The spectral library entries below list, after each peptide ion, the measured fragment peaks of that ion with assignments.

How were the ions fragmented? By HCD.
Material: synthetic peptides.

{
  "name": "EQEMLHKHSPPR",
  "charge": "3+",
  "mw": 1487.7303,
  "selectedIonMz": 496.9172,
  "ms2": [
  {"mz": 102.05, "intensity": 170, "ann": "a1"},
  {"mz": 110.07, "intensity": 340, "ann": "imm. H"},
  {"mz": 129.07, "intensity": 369},
  {"mz": 129.10, "intensity": 208},
  {"mz": 147.08, "intensity": 108},
  {"mz": 175.12, "intensity": 164, "ann": "y1"},
  {"mz": 212.10, "intensity": 188},
  {"mz": 240.10, "intensity": 700, "ann": "b2-H2O"},
  {"mz": 251.15, "intensity": 174, "ann": "int. LH"},
  {"mz": 258.11, "intensity": 105, "ann": "b2"},
  {"mz": 266.16, "intensity": 251, "ann": "int. HK"},
  {"mz": 288.16, "intensity": 191, "ann": "y5-H2O++"},
  {"mz": 297.16, "intensity": 370, "ann": "y5++"},
  {"mz": 352.11, "intensity": 202},
  {"mz": 361.21, "intensity": 153, "ann": "y6++"},
  {"mz": 369.14, "intensity": 503, "ann": "b3-H2O"},
  {"mz": 369.22, "intensity": 656, "ann": "y3"},
  {"mz": 405.21, "intensity": 127},
  {"mz": 420.73, "intensity": 89, "ann": "y7-H2O++"},
  {"mz": 429.74, "intensity": 743, "ann": "y7++"},
  {"mz": 447.90, "intensity": 95},
  {"mz": 448.23, "intensity": 186},
  {"mz": 456.26, "intensity": 896, "ann": "y4"},
  {"mz": 473.23, "intensity": 98},
  {"mz": 477.27, "intensity": 100, "ann": "y8-H2O++"},
  {"mz": 479.23, "intensity": 309},
  {"mz": 484.91, "intensity": 359},
  {"mz": 485.24, "intensity": 748},
  {"mz": 486.28, "intensity": 513, "ann": "y8++"},
  {"mz": 490.91, "intensity": 840, "ann": "parent-H2O+++"},
  {"mz": 499.24, "intensity": 131},
  {"mz": 551.80, "intensity": 504, "ann": "y9++"},
  {"mz": 575.30, "intensity": 103, "ann": "y5-H2O"},
  {"mz": 593.31, "intensity": 972, "ann": "y5"},
  {"mz": 598.31, "intensity": 94},
  {"mz": 607.32, "intensity": 521, "ann": "y10-H2O++"},
  {"mz": 616.32, "intensity": 999, "ann": "y10++"},
  {"mz": 671.84, "intensity": 156, "ann": "y11-NH3++"},
  {"mz": 721.41, "intensity": 397, "ann": "y6"},
  {"mz": 858.47, "intensity": 115, "ann": "y7"}
]
}
Reliability: 99%

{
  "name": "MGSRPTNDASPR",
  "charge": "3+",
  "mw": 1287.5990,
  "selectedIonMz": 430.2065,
  "ms2": [
  {"mz": 104.05, "intensity": 331, "ann": "imm. M"},
  {"mz": 110.07, "intensity": 75},
  {"mz": 112.09, "intensity": 138, "ann": "imm. R-NH3"},
  {"mz": 115.09, "intensity": 121},
  {"mz": 129.10, "intensity": 107},
  {"mz": 140.08, "intensity": 81},
  {"mz": 145.06, "intensity": 54, "ann": "int. GS"},
  {"mz": 158.09, "intensity": 75, "ann": "y1-NH3"},
  {"mz": 175.12, "intensity": 278, "ann": "y1"},
  {"mz": 212.14, "intensity": 66},
  {"mz": 227.11, "intensity": 140},
  {"mz": 255.14, "intensity": 502, "ann": "y2-NH3"},
  {"mz": 272.17, "intensity": 239, "ann": "y2"},
  {"mz": 273.17, "intensity": 72},
  {"mz": 301.16, "intensity": 274, "ann": "int. GSR"},
  {"mz": 342.18, "intensity": 55, "ann": "y3-NH3"},
  {"mz": 359.20, "intensity": 210, "ann": "y3"},
  {"mz": 400.23, "intensity": 52},
  {"mz": 412.23, "intensity": 101, "ann": "y4-H2O"},
  {"mz": 428.18, "intensity": 78, "ann": "int. PTND"},
  {"mz": 498.75, "intensity": 65, "ann": "y9-NH3++"},
  {"mz": 545.27, "intensity": 150, "ann": "y5"},
  {"mz": 546.76, "intensity": 54},
  {"mz": 550.78, "intensity": 136, "ann": "y10++"},
  {"mz": 570.28, "intensity": 145, "ann": "y11-H2O++"},
  {"mz": 570.78, "intensity": 187, "ann": "y11-NH3++"},
  {"mz": 579.29, "intensity": 999, "ann": "y11++"},
  {"mz": 584.28, "intensity": 138},
  {"mz": 613.31, "intensity": 57},
  {"mz": 656.35, "intensity": 116},
  {"mz": 659.31, "intensity": 113, "ann": "y6"},
  {"mz": 671.31, "intensity": 76},
  {"mz": 728.33, "intensity": 511},
  {"mz": 760.36, "intensity": 109, "ann": "y7"},
  {"mz": 799.38, "intensity": 67},
  {"mz": 839.40, "intensity": 65, "ann": "y8-H2O"},
  {"mz": 840.39, "intensity": 109, "ann": "y8-NH3"},
  {"mz": 857.41, "intensity": 505, "ann": "y8"},
  {"mz": 859.39, "intensity": 100},
  {"mz": 886.40, "intensity": 137}
]
}
Reliability: 99%

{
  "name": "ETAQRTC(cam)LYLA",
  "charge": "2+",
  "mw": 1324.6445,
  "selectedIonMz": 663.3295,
  "ms2": [
  {"mz": 136.08, "intensity": 266, "ann": "imm. Y"},
  {"mz": 203.14, "intensity": 555, "ann": "y2"},
  {"mz": 231.10, "intensity": 34, "ann": "b2"},
  {"mz": 249.16, "intensity": 57, "ann": "int. LY-CO"},
  {"mz": 277.15, "intensity": 166, "ann": "int. LY"},
  {"mz": 366.20, "intensity": 131, "ann": "y3"},
  {"mz": 401.17, "intensity": 25},
  {"mz": 415.18, "intensity": 26, "ann": "b7-H2O++"},
  {"mz": 426.22, "intensity": 38},
  {"mz": 466.73, "intensity": 33},
  {"mz": 471.73, "intensity": 110, "ann": "b8-H2O++"},
  {"mz": 480.73, "intensity": 191, "ann": "b8++"},
  {"mz": 497.74, "intensity": 38},
  {"mz": 516.76, "intensity": 25},
  {"mz": 537.27, "intensity": 41},
  {"mz": 539.26, "intensity": 49},
  {"mz": 539.75, "intensity": 38},
  {"mz": 548.27, "intensity": 316},
  {"mz": 553.26, "intensity": 337, "ann": "b9-H2O++"},
  {"mz": 554.28, "intensity": 60},
  {"mz": 562.26, "intensity": 999, "ann": "b9++"},
  {"mz": 568.28, "intensity": 32, "ann": "b5-H2O"},
  {"mz": 573.30, "intensity": 36},
  {"mz": 586.30, "intensity": 45, "ann": "b5"},
  {"mz": 595.80, "intensity": 24},
  {"mz": 596.30, "intensity": 40},
  {"mz": 604.81, "intensity": 229},
  {"mz": 609.80, "intensity": 204, "ann": "b10-H2O++"},
  {"mz": 618.81, "intensity": 704, "ann": "b10++"},
  {"mz": 654.33, "intensity": 87, "ann": "parent-H2O++"},
  {"mz": 687.34, "intensity": 34, "ann": "b6"},
  {"mz": 829.36, "intensity": 35, "ann": "b7-H2O"},
  {"mz": 847.37, "intensity": 59, "ann": "b7"},
  {"mz": 896.47, "intensity": 30, "ann": "y7"},
  {"mz": 942.45, "intensity": 168, "ann": "b8-H2O"},
  {"mz": 960.46, "intensity": 362, "ann": "b8"},
  {"mz": 1024.53, "intensity": 27, "ann": "y8"},
  {"mz": 1095.56, "intensity": 49, "ann": "y9"},
  {"mz": 1105.51, "intensity": 186, "ann": "b9-H2O"},
  {"mz": 1123.52, "intensity": 651, "ann": "b9"}
]
}
Reliability: 99%